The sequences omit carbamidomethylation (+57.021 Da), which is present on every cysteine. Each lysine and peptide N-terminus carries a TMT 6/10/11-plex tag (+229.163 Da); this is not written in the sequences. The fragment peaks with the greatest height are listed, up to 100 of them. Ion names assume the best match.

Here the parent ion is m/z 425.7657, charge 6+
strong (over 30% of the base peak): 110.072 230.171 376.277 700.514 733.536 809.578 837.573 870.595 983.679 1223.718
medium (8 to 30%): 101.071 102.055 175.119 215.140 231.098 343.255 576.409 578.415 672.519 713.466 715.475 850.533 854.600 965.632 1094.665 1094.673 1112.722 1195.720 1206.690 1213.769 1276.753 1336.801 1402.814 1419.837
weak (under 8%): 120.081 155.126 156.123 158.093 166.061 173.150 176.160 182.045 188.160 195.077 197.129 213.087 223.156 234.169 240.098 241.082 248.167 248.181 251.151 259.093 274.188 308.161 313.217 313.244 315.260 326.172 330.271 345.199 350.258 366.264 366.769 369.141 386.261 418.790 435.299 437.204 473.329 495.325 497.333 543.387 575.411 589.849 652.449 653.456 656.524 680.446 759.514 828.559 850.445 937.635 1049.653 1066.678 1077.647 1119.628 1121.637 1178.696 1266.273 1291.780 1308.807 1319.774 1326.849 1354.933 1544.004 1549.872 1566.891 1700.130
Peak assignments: 376.277 = y1 +K, 733.536 = y2 +K, 870.595 = y3 +H, 983.679 = y4 +L, 1112.722 = y5 +E, 1213.769 = y6 +T, 1326.849 = y7 +L, 343.255 = b1 +I, 700.514 = b2 +K, 837.573 = b3 +H, 965.632 = b4 +Q, 1094.673 = b5 +E, 1223.718 = b6 +E, 1336.801 = b7 +L, 1566.891 = b9 +TE, 1077.647 = b5-NH3, 1206.690 = b6-NH3, 1319.774 = b7-NH3, 1419.837 = b8-H2O, 1549.872 = b9-NH3, 315.260 = a1, 672.519 = a2, 809.578 = a3, 937.635 = a4, 1066.678 = a5, 1195.720 = a6, 1308.807 = a7, 850.533 = p+++, 197.129 = LT-H2O internal, 213.087 = TE-H2O internal, 215.140 = LT internal, 223.156 = LH-CO internal, 231.098 = TE internal, 241.082 = EE-H2O internal, 251.151 = LH internal, 259.093 = EE internal, 495.325 = KH internal, 101.071 = immonium Q, 102.055 = immonium E, 110.072 = immonium H, 230.171 = whole tag
What it could be: {"IKHQEELTELHKK": "very high"}
Mods: only the fixed ones; Elemental formula: C104[13C]16H201N25[15N]4O30; Theoretical neutral mass: 2548.5512 Da; Precursor error: -0.3 ppm; Bonds covered: 12 of 12; Protein's organism: Homo sapiens; Order not shown by the fragments: none

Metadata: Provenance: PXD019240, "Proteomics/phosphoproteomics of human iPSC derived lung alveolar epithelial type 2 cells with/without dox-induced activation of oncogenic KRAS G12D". This one is from Homo sapiens. The sample: strain: iPSC line with NKX2-1 GFP and SFTPC tdTomato reporters; material: iPSC-derived alveolar epithelial type 2 cells; genotype: doxycycline-inducible KRAS G12D in AAVS1; extract: whole proteome; tmt mix: doxycycline vs vehicle. Proteins were subjected to digestion with trypsin. Instrument: Q Exactive HF-X. Fragment m/z values are singly charged equivalents where a charge could be assigned, and as recorded otherwise.